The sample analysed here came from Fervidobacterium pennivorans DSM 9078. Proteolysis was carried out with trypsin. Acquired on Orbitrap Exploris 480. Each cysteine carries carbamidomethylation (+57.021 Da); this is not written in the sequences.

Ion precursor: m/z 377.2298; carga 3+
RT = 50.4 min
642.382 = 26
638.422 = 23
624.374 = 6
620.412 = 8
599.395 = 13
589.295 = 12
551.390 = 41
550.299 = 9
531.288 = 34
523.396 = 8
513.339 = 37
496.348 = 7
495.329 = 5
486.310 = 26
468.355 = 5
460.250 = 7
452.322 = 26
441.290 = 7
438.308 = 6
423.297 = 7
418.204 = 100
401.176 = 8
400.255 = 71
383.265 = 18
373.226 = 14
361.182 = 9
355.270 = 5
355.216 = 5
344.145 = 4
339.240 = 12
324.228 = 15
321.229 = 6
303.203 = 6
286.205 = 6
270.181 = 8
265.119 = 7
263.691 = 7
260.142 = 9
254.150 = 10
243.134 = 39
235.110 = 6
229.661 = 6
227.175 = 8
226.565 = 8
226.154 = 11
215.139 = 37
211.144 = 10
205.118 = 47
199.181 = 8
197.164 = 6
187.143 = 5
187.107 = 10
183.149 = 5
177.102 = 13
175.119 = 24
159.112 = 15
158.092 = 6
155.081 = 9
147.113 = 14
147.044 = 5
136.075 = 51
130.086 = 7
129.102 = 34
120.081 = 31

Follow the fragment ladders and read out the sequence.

Neutral mass 1128.668 Da (precursor m/z 377.2298, 3+).

y ladder, starting at 19.018 for water plus a proton, read from the C-terminus:
y1 175.119: +156.101 = R
y(n) 361.182: +186.063 = possibly W, or A + D, or E + G (order not shown)
y(n) 418.204: +57.022 = G
y(n) 531.288: +113.084 = L/I
From the last y ion up to MH+: 598.39 = an open gap

b ladder from the N-terminus, baseline proton = 1.007:
b2 260.142: +259.135 = possibly K + M (order not shown)
b3 373.226: +113.084 = L/I
b4 486.310: +113.084 = L/I
b5 599.395: +113.085 = L/I

Together the steps give <gap 259.135>LLLLG<gap 186.063>R, with each open stretch written as its mass. Leu and Ile weigh the same, so both are written L.

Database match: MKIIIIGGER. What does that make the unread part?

The gap of 259.135 is MK, calculated 259.135.
The gap of 186.063 is GE, calculated 186.064.
Whole peptide: calculated 1128.669 Da, measured 1128.668.

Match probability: 99%
Fragment ions: {"y1-NH3": 158.092, "y1": 175.119, "b2": 260.142, "b3-H2O": 355.216, "int KII": 355.270, "y3": 361.182, "b3": 373.226, "y4-NH3": 401.176, "y4": 418.204, "int KIII": 468.355, "b4": 486.310, "y5": 531.288, "b5": 599.395}